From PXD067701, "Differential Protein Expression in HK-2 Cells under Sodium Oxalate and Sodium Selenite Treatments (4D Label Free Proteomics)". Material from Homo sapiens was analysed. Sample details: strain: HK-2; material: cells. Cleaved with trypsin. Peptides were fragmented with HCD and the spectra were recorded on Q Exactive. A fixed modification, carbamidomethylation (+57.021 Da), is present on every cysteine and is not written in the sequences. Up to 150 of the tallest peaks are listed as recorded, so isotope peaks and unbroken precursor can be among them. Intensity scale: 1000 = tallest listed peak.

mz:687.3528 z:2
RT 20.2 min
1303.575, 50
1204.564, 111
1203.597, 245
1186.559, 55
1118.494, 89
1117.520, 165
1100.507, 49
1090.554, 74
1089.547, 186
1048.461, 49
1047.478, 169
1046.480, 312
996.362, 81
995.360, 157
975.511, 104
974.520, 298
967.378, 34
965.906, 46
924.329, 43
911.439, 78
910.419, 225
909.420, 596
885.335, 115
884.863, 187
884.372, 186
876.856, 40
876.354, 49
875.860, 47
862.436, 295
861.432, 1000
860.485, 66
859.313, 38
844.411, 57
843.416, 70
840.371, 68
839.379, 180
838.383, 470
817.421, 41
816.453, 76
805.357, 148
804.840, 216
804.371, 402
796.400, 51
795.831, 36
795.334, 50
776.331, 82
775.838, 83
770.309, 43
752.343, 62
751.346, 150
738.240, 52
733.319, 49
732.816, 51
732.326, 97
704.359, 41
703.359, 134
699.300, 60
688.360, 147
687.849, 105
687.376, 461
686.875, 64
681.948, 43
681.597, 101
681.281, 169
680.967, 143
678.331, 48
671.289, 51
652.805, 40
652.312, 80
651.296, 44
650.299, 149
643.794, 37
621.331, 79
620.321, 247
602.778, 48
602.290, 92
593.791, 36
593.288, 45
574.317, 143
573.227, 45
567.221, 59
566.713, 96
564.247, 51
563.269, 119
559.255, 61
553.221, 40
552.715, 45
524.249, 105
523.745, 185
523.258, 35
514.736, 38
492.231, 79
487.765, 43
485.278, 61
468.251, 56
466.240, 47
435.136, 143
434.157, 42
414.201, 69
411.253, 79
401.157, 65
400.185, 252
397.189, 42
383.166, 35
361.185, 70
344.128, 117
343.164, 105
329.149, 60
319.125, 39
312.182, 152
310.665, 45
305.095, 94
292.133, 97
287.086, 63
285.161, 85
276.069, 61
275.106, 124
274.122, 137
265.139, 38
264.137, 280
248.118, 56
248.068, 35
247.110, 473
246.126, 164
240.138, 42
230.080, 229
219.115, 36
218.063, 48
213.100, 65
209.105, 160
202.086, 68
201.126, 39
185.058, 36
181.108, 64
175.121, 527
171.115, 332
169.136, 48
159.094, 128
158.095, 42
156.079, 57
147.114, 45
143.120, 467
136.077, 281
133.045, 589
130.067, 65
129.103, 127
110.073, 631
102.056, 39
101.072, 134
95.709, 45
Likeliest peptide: AVNDLGTEYVHR - very high, 99%
Modified residues: none | Monoisotopic mass: 1372.6735 Da | Precursor mass error: +12.7 ppm | Share of listed intensity explained: 31% | Bond coverage: 9 of 11 | Protein: Glutaminase kidney isoform, mitochondrial (GLS, O94925) | Species: Homo sapiens | Specificity: one end was not made by the enzyme
Fragment matches: y1 175.121; y2 312.182; y3 411.253; y4 574.317; y5 703.359; y7 861.432; y8 974.520; y8^2 487.765; y9 1089.547; y10 1203.597; y10^2 602.290; b2 171.115; b3 285.161; b4 400.185; y1-NH3 158.095; y7-H2O 843.416; y10-NH3 1186.559; y10-H2O^2 593.288; b4-NH3 383.166; a2 143.120; int VND 329.149; int NDL 343.164; immonium E 102.056; immonium H 110.073; immonium Y 136.077; y10-H2O^2 M+1 593.791; y5 M+1 704.359; y7 M+1 862.436; y9 M+1 1090.554